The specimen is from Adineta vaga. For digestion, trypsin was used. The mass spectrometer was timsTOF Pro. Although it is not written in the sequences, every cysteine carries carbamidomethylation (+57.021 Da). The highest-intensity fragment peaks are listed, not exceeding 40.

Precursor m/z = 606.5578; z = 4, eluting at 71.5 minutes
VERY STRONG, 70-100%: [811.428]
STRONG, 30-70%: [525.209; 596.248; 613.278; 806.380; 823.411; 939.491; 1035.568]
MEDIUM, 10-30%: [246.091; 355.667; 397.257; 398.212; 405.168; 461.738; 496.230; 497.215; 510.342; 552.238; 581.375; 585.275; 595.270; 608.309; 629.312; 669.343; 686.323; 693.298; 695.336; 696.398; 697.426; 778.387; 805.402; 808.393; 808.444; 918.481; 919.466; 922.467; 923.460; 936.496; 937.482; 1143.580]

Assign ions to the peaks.
397.257 y3 | 510.342 y4 | 581.375 y5 | 696.398 y6 | 811.428 y7 | 939.491 y8 | 1143.580 y10 | 629.312 y11^2 | 613.278 b5 | 355.667 b6^2 | 823.411 b7 | 936.496 b8 | 1035.568 b9 | 669.343 b12^2 | 922.467 y8-17 | 461.738 y8-17^2 | 686.323 y12-17^2 | 525.209 b4-17 | 595.270 b5-18 | 596.248 b5-17 | 693.298 b6-17 | 805.402 b7-18 | 806.380 b7-17 | 918.481 b8-18 | 919.466 b8-17 | 585.275 a5 | 246.091 internal MN

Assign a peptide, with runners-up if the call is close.
QFEHAPLLVMNGFQDDAIHIK
Confidence: 99%

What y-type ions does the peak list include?
y3, y4, y5, y6, y7, y8, y10 and y11.

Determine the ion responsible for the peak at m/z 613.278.
What appears at m/z 613.278 is b5, namely the first 5 residues (QFEHA), charge 1+.